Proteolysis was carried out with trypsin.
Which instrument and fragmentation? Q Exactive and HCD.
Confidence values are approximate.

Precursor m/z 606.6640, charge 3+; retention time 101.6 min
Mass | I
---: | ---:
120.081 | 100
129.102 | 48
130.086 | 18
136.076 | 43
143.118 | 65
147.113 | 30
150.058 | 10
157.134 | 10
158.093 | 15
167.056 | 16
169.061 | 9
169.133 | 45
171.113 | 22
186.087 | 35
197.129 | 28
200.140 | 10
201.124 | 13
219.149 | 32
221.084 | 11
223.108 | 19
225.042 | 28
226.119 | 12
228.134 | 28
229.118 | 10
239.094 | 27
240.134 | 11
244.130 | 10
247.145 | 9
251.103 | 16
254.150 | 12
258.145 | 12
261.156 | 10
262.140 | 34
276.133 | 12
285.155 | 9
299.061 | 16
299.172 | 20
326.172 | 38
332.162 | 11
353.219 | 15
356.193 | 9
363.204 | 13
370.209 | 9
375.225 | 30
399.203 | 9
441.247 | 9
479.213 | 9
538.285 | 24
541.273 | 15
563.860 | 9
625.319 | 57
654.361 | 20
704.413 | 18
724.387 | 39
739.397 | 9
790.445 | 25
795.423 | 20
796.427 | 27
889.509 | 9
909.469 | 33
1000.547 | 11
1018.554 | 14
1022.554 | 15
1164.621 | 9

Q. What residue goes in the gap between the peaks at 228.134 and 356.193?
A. gap=128.059; residue=glutamine (Q); residue mass=128.059

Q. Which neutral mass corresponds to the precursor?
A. That works out to 1816.970 Da: (m/z − 1.00728) × 3.

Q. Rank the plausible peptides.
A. AVGQGQIAALNAVSYLDK (prob. 99%)

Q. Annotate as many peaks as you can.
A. 129.102 (y1-H2O+) | 130.086 (y1-NH3+) | 136.076 (immonium Y) | 143.118 (a2+) | 147.113 (y1+) | 158.093 (internal-GQ-CO) | 171.113 (b2+) | 186.087 (internal-GQ) | 200.140 (a3+) | 201.124 (internal-LD-CO) | 223.108 (internal-SY-CO) | 228.134 (b3+) | 229.118 (internal-LD) | 240.134 (internal-AVS-H2O) | 244.130 (y2-H2O+) | 251.103 (internal-SY) | 258.145 (internal-AVS) | 262.140 (y2+) | 285.155 (internal-VGQ) | 299.172 (internal-GQI) | 356.193 (b4+) | 370.209 (internal-GQIA) | 375.225 (y3+) | 479.213 (internal-SYLD) | 538.285 (y4+) | 541.273 (b6+) | 625.319 (y5+) | 654.361 (b7+) | 724.387 (y6+) | 795.423 (y7+) | 796.427 (b9+) | 909.469 (y8+) | 1022.554 (y9+) | 1164.621 (y11+)

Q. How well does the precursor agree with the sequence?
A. The theoretical m/z is 606.6634, which gives an error of +1.0 ppm.

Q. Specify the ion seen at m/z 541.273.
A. For m/z 541.273, the assignment is b6+: the first 6 residues (AVGQGQ), charge 1+.

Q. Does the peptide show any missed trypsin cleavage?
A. There are none.